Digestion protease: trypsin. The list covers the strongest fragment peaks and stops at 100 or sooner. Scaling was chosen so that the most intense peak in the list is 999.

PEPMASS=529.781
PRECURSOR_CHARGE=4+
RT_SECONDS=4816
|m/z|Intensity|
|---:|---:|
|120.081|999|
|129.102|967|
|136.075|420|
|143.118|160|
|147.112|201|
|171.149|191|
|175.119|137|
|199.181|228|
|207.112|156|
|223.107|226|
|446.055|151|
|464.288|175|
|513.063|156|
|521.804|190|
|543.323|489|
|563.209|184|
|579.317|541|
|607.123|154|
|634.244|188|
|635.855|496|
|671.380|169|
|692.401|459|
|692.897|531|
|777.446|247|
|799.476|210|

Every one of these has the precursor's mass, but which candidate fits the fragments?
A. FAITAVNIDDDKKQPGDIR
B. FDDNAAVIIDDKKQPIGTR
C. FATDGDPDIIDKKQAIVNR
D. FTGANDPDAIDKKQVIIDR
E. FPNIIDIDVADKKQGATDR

Best fit: B
Matched b and y ions stand at 1 for A, 12 for B, 1 for C, 1 for D and 1 for E.

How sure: confident, 99%
Labelled peaks: 120.081 Imm-F, 175.119 y1, 464.288 y8^2, 521.804 y9^2, 543.323 y5, 563.209 b5, 579.317 y10^2, 634.244 b6, 635.855 y11^2, 671.380 y6, 692.401 y12^2, 692.897 y12^2 iso1, 777.446 y14^2, 799.476 y7